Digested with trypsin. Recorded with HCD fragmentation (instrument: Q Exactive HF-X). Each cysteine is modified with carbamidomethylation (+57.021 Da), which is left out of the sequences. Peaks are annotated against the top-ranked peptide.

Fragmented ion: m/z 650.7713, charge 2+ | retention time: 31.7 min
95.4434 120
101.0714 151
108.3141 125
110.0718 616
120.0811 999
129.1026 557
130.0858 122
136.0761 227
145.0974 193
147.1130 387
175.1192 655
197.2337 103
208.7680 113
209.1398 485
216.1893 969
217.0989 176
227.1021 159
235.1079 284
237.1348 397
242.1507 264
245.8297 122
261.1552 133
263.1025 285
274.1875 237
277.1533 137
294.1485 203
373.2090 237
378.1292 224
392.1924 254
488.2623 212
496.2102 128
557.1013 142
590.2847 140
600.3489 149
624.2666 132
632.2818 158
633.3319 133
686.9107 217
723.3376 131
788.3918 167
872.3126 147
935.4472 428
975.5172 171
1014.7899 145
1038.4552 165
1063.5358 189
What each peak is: 147.1130 is y1 +K, 294.1485 is y2 +M[Oxidation], 496.2102 is y4 +SD, 624.2666 is y5 +Q, 723.3376 is y6 +V, 1038.4552 is y9 +DAE, 263.1025 is b2 +FD, 378.1292 is b3 +D, 129.1026 is y1-H2O, 130.0858 is y1-NH3, 235.1079 is a2, 101.0714 is imm. Q, 120.0811 is imm. F
ID: FDDAEVQSDM[Oxidation]K, probability 99%
Mods: oxidation on M10; Monoisotopic mass: 1299.5289 Da; Error: -0.7 ppm; Share of listed intensity explained: 32%; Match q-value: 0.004; Order not fixed by the main ion series: F1-D2, A4-E5, S8-D9